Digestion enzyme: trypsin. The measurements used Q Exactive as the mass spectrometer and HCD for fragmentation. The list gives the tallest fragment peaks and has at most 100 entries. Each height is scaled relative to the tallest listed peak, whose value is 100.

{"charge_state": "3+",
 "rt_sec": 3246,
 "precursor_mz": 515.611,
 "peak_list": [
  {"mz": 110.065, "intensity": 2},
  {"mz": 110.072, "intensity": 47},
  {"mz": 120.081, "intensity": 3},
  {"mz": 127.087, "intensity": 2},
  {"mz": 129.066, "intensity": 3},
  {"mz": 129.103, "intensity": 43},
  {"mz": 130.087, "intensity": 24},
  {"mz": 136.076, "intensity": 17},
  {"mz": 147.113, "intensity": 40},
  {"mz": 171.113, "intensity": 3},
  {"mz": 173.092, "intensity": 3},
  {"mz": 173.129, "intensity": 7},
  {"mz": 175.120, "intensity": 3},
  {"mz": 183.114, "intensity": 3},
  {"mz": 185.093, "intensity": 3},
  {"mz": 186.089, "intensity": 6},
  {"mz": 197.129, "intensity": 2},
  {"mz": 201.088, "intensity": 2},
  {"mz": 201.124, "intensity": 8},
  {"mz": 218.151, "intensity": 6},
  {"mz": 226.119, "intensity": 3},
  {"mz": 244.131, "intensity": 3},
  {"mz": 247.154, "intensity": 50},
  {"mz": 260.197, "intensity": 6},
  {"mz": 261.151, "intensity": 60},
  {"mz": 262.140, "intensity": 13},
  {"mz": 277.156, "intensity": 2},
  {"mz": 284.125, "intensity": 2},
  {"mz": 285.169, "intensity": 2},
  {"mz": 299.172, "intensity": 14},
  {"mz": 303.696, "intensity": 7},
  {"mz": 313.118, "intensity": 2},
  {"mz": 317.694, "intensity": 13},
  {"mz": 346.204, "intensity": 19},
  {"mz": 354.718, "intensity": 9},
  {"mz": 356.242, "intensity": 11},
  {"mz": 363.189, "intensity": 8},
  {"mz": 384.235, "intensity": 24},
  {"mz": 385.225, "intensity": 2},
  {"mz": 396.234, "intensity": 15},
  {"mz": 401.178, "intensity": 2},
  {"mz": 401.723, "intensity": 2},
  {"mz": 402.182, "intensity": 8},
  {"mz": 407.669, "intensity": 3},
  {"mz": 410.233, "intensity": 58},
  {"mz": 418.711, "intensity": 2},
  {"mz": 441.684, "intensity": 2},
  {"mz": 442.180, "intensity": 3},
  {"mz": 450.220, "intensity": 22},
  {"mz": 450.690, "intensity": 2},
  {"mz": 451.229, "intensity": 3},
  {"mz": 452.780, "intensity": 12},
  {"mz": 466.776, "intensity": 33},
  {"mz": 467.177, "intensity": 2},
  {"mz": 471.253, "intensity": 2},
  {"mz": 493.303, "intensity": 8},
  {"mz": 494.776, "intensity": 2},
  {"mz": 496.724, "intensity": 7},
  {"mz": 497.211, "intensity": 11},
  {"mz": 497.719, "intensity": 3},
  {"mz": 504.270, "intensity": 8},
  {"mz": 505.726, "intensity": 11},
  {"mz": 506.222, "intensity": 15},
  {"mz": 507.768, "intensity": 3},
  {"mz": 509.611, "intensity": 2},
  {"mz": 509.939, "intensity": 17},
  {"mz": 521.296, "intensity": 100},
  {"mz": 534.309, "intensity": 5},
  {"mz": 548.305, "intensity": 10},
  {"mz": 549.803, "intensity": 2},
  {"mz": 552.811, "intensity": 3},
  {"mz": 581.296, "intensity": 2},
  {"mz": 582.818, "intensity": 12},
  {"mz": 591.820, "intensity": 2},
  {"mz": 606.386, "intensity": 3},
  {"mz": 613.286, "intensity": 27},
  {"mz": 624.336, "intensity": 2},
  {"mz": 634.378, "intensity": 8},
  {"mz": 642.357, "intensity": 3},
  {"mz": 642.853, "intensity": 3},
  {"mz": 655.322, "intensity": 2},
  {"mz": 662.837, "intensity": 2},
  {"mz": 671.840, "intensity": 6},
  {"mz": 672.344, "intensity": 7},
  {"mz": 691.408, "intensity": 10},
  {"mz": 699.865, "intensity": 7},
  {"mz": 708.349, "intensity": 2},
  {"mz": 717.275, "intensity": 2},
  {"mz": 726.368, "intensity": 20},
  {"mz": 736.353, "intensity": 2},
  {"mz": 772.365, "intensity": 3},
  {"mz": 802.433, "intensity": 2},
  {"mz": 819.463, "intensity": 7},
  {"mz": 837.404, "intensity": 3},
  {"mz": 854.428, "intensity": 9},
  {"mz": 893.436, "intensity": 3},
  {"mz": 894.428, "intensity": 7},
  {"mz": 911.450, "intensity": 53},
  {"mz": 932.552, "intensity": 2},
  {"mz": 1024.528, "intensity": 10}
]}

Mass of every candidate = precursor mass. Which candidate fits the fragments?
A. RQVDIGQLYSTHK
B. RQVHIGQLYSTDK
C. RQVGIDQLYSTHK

Choice B, RQVHIGQLYSTDK.

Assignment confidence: 99%
Peak labels: 147.113: y1, 262.140: y2, 363.189: y3, 450.220: y4, 613.286: y5, 726.368: y6, 854.428: y7, 911.450: y8, 1024.528: y9, 581.296: y10^2, 285.169: b2, 384.235: b3, 521.296: b4, 261.151: b4^2, 634.378: b5, 317.694: b5^2, 691.408: b6, 346.204: b6^2, 819.463: b7, 410.233: b7^2, 932.552: b8, 466.776: b8^2, 548.305: b9^2, 591.820: b10^2, 699.865: b12^2, 129.103: y1-H2O, 130.087: y1-NH3, 244.131: y2-H2O, 173.092: y3-H2O^2, 708.349: y6-H2O, 837.404: y7-NH3, 418.711: y7-H2O^2, 893.436: y8-H2O, 894.428: y8-NH3, 504.270: b4-NH3, 802.433: b7-NH3, 401.723: b7-NH3^2, 582.818: b10-H2O^2, 356.242: a3, 493.303: a4, 606.386: a5, 509.611: parent-H2O^3, 509.939: parent-NH3^3, 171.113: IG internal, 186.089: GQ internal, 277.156: LY internal, 299.172: IGQ internal, 467.177: YSTD internal, 110.072: imm H, 136.076: imm Y